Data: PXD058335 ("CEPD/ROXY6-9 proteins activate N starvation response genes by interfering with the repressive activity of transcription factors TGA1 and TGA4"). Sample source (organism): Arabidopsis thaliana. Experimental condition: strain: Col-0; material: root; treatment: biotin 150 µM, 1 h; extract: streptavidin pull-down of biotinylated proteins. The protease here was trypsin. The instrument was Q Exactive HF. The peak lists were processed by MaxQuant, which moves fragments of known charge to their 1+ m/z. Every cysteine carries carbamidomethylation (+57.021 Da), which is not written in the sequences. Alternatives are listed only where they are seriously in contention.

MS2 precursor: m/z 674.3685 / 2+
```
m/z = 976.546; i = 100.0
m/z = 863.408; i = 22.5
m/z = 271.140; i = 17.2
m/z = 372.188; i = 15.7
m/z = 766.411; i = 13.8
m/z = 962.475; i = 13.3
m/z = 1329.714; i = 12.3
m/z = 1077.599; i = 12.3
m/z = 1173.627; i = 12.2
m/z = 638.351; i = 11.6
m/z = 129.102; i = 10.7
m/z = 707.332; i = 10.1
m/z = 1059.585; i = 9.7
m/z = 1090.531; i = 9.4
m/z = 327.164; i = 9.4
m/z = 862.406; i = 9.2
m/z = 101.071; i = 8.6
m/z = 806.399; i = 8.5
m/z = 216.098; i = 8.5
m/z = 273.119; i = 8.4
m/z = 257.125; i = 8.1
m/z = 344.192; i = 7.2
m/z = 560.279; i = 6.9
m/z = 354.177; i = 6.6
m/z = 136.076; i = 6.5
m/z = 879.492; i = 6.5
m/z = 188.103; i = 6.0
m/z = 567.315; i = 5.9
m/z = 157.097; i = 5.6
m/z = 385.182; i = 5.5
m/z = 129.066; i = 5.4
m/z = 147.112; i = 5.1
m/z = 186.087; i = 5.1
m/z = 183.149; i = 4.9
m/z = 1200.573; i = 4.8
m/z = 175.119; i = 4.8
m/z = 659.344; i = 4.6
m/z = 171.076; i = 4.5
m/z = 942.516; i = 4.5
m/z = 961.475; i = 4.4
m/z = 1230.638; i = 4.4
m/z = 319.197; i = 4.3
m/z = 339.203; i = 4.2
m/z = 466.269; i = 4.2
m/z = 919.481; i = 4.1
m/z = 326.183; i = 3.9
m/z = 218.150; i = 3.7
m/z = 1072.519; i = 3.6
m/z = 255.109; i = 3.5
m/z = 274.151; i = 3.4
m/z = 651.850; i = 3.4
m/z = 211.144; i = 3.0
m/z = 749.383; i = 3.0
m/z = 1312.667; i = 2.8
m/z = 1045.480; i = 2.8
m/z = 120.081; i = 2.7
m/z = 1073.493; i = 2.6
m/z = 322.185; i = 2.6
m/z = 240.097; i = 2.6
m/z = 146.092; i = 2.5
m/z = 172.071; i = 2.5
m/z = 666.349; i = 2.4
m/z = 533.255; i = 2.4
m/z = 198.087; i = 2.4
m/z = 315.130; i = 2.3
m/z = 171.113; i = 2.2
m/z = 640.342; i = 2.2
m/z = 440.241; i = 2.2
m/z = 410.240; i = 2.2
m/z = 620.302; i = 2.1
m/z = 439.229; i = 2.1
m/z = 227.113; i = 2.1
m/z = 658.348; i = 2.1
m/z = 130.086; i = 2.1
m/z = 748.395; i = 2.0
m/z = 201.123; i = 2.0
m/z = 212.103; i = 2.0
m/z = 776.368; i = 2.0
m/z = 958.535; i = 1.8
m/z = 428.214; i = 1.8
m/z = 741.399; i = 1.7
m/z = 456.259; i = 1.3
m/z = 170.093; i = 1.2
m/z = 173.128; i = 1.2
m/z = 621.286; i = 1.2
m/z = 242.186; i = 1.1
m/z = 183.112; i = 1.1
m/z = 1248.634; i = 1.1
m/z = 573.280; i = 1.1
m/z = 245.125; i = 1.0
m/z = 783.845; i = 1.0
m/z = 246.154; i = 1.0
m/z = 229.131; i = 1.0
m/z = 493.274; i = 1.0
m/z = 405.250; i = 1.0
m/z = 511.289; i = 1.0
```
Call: VGNTPIQATFTAK 0.99
Modified residues: none
Precursor mass error: +2.2 ppm
Intensity explained: 58%
Bonds covered: 11 of 12
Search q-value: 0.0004
Measured neutral mass: 1346.722 Da
Peak labels:
m/z 976.546: y9
m/z 271.140: b3
m/z 372.188: b4
m/z 766.411: y7
m/z 1077.599: y10
m/z 1173.627: y11-H2O
m/z 638.351: y6
m/z 129.102: a2
m/z 1059.585: y10-H2O
m/z 101.071: imm(Q)
m/z 216.098: NT internal
m/z 273.119: GNT internal
m/z 344.192: a4
m/z 354.177: b4-H2O
m/z 879.492: y8
m/z 188.103: NT-CO internal
m/z 567.315: y5
m/z 157.097: b2
m/z 147.112: y1
m/z 183.149: PI-CO internal
m/z 1230.638: y12-H2O
m/z 319.197: y3
m/z 339.203: PIQ internal
m/z 466.269: y4
m/z 218.150: y2
m/z 255.109: GNT-H2O internal
m/z 211.144: PI internal
m/z 749.383: y7-NH3
m/z 120.081: imm(F)
m/z 172.071: GN internal
m/z 198.087: NT-H2O internal
m/z 410.240: PIQA internal
m/z 130.086: y1-NH3
m/z 748.395: y7-H2O
m/z 201.123: y2-NH3
m/z 958.535: y9-H2O
m/z 511.289: PIQAT internal